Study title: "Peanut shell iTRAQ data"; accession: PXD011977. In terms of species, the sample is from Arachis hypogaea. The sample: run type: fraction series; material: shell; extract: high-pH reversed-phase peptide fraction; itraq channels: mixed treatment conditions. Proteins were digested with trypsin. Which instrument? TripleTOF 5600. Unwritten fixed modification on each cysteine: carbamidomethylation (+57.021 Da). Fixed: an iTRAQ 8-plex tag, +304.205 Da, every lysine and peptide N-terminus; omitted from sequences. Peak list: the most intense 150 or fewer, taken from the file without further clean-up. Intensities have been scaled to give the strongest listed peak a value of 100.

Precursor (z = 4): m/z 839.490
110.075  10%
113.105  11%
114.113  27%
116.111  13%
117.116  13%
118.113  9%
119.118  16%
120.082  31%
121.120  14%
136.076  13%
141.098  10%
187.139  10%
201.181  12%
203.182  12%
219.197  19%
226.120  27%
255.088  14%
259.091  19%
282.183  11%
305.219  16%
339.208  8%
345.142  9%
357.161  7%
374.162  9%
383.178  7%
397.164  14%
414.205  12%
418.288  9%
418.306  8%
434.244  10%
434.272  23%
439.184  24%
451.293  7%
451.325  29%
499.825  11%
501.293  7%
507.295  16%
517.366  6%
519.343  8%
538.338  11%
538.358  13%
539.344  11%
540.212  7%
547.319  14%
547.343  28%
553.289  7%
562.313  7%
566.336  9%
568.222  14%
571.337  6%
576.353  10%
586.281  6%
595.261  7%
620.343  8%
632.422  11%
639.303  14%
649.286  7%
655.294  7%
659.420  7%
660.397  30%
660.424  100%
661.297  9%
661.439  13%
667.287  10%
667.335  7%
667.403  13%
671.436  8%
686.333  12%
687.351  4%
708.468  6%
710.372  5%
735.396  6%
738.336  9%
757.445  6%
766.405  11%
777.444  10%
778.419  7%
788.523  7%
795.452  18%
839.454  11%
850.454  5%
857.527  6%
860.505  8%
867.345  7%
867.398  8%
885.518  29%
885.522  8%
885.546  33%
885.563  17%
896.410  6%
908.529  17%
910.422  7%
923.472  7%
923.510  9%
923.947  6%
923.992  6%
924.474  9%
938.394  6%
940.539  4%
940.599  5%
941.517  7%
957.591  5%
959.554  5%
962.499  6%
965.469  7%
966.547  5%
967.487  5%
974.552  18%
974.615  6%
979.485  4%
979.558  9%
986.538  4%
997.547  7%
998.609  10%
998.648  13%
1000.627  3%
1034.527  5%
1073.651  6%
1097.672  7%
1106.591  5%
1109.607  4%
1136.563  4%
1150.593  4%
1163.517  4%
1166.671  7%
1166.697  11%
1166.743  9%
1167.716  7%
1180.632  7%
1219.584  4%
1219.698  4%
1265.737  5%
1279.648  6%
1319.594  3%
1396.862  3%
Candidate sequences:
#1 ELIPQLVSVILPPDEEVAEALQESK [99%]
Mods: only the fixed ones
Molecular formula: C137[13C]14H252N34[15N]2O48
Matched intensity: 34%
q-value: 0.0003
Assignments: 113.105 is reporter ion, 114.113 is reporter ion, 116.111 is reporter ion, 117.116 is reporter ion, 118.113 is reporter ion, 119.118 is reporter ion, 121.120 is reporter ion, 345.142 is internal-QES, 439.184 is internal-PPDE, 451.325 is y1, 519.343 is a2, 538.358 is y2, 547.343 is b2, 568.222 is internal-PPDEE, 632.422 is a3, 660.424 is b3, 667.403 is y3, 777.444 is y4-H2O, 778.419 is y4-NH3, 795.452 is y4, 885.546 is b5, 908.529 is y5, 923.472 is y14^2+, 979.558 is y6, 998.609 is b6, 1097.672 is b7, 1166.697 is b8-H2O, 1167.716 is b8-NH3, 1396.862 is b10